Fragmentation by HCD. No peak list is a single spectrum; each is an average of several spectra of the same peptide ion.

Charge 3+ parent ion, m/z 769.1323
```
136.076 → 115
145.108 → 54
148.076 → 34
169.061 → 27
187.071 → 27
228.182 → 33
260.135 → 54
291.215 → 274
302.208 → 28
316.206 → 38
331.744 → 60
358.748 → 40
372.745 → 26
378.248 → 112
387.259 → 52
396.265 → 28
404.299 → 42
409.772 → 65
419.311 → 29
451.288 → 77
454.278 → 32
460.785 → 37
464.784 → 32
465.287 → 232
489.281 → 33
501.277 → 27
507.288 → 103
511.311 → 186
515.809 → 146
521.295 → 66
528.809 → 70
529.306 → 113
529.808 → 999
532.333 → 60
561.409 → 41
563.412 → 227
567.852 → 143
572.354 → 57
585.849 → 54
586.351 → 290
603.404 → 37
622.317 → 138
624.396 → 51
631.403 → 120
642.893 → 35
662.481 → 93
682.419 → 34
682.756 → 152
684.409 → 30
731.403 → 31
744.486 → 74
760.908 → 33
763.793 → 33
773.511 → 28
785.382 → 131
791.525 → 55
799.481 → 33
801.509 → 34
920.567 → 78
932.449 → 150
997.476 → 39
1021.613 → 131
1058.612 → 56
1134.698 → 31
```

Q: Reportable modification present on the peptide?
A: Yes. Modification entry: an iTRAQ 4-plex tag on the N-terminus, an iTRAQ 4-plex tag on K2, an iTRAQ 4-plex tag on K14 and an iTRAQ 4-plex tag on K15.

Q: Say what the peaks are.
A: y1 +K[iTRAQ4plex] (291.215); y2 +K[iTRAQ4plex] (563.412); y3 +V (662.481); y3^2 (331.744); y4 +E (791.525); y4^2 (396.265); y5 +E (920.567); y5^2 (460.785); y6 +T (1021.613); y6^2 (511.311); y7 +I (1134.698); y7^2 (567.852); y8^2 +I (624.396); y14^3 (682.756); b1 +[iTRAQ4plex]-D (260.135); b2 +K[iTRAQ4plex] (532.333); b3 +V (631.403); b3^2 (316.206); b4 +I (744.486); b4^2 (372.745); b5 +G (801.509); b6^2 +Q (465.287); b7 +E (1058.612); b7^2 (529.808); b8^2 +I (586.351); b9^2 +I (642.893); y4-H2O (773.511); y4-H2O^2 (387.259); b7-NH3^2 (521.295); b10-H2O^2 (684.409); a3 (603.404); intact tag (145.108)

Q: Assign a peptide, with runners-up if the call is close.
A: [iTRAQ4plex]-DK[iTRAQ4plex]VIGQEIITEEVK[iTRAQ4plex]K[iTRAQ4plex]
ID confidence: 0.99
Next best: none in contention